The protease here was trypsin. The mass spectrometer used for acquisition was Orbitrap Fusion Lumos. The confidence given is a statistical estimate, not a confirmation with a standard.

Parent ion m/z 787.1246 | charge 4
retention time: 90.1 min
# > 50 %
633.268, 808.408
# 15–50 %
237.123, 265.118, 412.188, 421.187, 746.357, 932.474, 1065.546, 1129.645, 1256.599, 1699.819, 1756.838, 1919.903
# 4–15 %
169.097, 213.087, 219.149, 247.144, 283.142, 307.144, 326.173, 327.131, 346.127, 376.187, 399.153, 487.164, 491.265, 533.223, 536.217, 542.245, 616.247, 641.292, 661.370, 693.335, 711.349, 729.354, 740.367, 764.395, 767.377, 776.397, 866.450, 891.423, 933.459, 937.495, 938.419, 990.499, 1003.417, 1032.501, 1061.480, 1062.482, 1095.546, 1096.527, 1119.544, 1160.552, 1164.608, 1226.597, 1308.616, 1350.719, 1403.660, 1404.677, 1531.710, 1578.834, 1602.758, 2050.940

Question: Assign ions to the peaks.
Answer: 491.265 (y5) | 661.370 (y7 +GI) | 776.397 (y8 +D) | 891.423 (y9 +D) | 990.499 (y10 +V) | 1119.544 (y11 +E) | 1256.599 (y12 +H) | 1403.660 (y13 +F) | 1531.710 (y14 +Q) | 1602.758 (y15 +A) | 1699.819 (y16 +P) | 1756.838 (y17 +G) | 1919.903 (y18 +Y) | 2050.940 (y19 +M) | 764.395 (b7) | 932.474 (b9 +PA) | 1095.546 (b10 +Y) | 1226.597 (b11 +M) | 693.335 (y13-H2O++)

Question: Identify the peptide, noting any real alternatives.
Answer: {"KNSVFSTPAYMYGPAQFHEVDDGIGGMVK": "99%"}
Probably mixed in: AAPEGDELVESVVGSIPHQAAER (3+, m/z 787.73): 711.349 (y6) | 808.408 (y7) | 1065.546 (y10) | 1164.608 (y11) | 1350.719 (y13) | 1578.834 (y15)